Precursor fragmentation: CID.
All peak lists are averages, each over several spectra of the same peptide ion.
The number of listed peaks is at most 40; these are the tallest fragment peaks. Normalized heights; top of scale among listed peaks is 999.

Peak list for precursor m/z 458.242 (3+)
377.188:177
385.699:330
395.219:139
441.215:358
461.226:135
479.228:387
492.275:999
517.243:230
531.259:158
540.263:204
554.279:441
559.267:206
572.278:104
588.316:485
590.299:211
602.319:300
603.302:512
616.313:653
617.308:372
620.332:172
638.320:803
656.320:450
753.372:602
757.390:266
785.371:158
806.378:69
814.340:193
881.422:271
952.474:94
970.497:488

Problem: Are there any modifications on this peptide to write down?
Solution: Modifications to report: none.

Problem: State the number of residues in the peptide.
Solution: Number of residues: 13.

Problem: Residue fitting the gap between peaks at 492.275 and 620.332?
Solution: The gap is 128.057, which matches glutamine (Q), residue mass 128.059.

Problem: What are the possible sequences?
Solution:
* PPAHGGVHQPTFK [99%]

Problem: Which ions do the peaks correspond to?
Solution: 395.219 [y3] | 492.275 [y4] | 620.332 [y5] | 757.390 [y6] | 970.497 [y9] | 554.279 [y10^2+] | 638.320 [y12^2+] | 517.243 [b6] | 616.313 [b7] | 753.372 [b8] | 377.188 [b8^2+] | 881.422 [b9] | 441.215 [b9^2+] | 540.263 [b11^2+] | 602.319 [y5-H2O] | 603.302 [y5-NH3] | 952.474 [y9-H2O] | 531.259 [b11-H2O^2+] | 588.316 [a7] | 617.308 [b7 isotope]